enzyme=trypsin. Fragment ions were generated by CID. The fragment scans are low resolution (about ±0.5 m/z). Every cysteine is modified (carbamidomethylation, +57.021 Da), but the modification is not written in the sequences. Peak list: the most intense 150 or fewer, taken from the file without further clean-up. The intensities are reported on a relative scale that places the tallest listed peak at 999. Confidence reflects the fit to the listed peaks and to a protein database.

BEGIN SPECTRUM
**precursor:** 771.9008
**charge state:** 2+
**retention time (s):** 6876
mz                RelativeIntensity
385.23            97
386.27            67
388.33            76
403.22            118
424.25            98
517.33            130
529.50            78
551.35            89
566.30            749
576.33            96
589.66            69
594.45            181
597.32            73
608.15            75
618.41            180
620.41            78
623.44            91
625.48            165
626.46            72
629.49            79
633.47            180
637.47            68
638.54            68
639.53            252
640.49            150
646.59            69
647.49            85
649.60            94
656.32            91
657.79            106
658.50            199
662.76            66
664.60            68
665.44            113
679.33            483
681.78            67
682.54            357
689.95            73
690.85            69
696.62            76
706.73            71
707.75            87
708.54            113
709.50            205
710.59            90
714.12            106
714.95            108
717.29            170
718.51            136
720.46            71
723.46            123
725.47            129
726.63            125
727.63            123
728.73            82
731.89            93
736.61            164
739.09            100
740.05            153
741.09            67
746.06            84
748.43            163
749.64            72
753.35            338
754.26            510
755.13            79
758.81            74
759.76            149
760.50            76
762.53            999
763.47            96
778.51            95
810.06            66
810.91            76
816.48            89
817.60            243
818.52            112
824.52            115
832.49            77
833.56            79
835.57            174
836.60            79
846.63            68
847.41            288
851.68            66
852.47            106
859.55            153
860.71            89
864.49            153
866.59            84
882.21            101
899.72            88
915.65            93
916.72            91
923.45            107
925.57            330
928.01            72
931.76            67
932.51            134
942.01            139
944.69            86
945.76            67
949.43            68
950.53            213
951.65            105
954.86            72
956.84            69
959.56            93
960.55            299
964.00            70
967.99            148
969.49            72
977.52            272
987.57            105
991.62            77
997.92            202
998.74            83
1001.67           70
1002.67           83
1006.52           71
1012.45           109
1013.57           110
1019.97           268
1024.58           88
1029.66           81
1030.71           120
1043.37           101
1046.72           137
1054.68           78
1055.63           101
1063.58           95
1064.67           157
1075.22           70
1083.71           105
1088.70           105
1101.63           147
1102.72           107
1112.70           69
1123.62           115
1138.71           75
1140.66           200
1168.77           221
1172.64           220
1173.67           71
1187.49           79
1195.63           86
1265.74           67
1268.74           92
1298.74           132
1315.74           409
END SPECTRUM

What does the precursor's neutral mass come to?
1541.787 Da, calculated as (m/z − 1.00728) × 2.

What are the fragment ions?
y_3 +QQK: 403.22
y_4 +Y: 566.30
y_5 +I: 679.33
y_6 +V: 778.51
y_7 +F: 925.57
y_8 +E: 1054.68
y_9 +N: 1168.77
y_10 +F: 1315.74
b_5: 618.41
b_7 +FV: 864.49
b_8 +I: 977.52
b_9 +Y: 1140.66
b_10 +Q: 1268.74
y_3-H2O: 385.23
b_6-NH3: 748.43
b_7-NH3: 847.41
b_8-H2O: 959.56
b_8-NH3: 960.55
b_9-NH3: 1123.62
parent-H2O++: 762.53

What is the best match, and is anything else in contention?
NIFNEFVIYQQK
P(correct): 99%

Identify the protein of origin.
Uncharacterized membrane protein YobI (yobI, O34784), residues 369 to 380.

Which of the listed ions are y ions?
y3, y4, y5, y6, y7, y8, y9 and y10.

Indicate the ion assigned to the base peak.
m/z 762.53 is identified as parent-H2O++, representing the whole peptide after loss of water.